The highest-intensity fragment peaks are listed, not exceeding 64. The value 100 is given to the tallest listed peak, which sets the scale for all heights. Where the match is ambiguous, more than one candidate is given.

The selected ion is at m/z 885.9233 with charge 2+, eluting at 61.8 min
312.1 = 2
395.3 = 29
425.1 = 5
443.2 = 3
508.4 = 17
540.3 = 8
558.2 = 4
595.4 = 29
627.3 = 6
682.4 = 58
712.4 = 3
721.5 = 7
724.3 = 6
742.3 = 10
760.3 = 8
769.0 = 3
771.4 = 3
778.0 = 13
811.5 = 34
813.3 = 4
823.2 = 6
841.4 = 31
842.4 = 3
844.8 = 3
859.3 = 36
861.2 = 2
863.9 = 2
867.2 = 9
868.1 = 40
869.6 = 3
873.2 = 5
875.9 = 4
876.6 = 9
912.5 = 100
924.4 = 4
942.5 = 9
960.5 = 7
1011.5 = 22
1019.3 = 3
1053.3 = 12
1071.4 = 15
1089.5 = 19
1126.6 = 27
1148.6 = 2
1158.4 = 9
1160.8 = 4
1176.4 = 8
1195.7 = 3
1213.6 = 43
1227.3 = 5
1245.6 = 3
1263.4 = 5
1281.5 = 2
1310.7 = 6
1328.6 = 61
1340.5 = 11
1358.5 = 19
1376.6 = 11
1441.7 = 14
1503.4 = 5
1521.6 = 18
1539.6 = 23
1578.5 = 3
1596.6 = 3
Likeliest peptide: ESLLDSDVTESSLYGR, probability 0.99
Modified residues: none
Theoretical neutral mass: 1769.8319 Da
Explained intensity: 76%
Cleavages seen: 12 of 15
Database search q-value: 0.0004
Observed mass: 1769.832 Da
Order not shown by the fragments: E1-S2, Y14-R16
Annotation: 395.3 y3, 508.4 y4, 595.4 y5, 682.4 y6, 811.5 y7, 912.5 y8, 1011.5 y9, 1126.6 y10, 1213.6 y11, 1328.6 y12, 1441.7 y13, 721.5 y13++, 778.0 y14++, 443.2 b4, 558.2 b5, 760.3 b7, 859.3 b8, 960.5 b9, 1089.5 b10, 1263.4 b12, 1376.6 b13, 1195.7 y11-H2O, 1310.7 y12-H2O, 712.4 y13-H2O++, 769.0 y14-H2O++, 312.1 b3-H2O, 425.1 b4-H2O, 540.3 b5-H2O, 627.3 b6-H2O, 742.3 b7-H2O, 841.4 b8-H2O, 942.5 b9-H2O, 1071.4 b10-H2O, 1158.4 b11-H2O, 1245.6 b12-H2O, 1148.6 a11, 842.4 b8-H2O iso1

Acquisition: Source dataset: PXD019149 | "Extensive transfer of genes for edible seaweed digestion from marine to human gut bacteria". The sample was prepared from Bacteroides thetaiotaomicron. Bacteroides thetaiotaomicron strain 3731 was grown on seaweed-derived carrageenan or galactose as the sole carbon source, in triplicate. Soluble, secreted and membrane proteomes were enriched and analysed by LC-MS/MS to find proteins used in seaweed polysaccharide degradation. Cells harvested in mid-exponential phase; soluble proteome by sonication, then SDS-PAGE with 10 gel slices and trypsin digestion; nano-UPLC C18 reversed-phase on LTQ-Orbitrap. Sample conditions: strain: 3731. Protease: trypsin. Instrument = LTQ Orbitrap Classic; fragmentation = CID. Expect fragment mass errors of up to 0.5 m/z.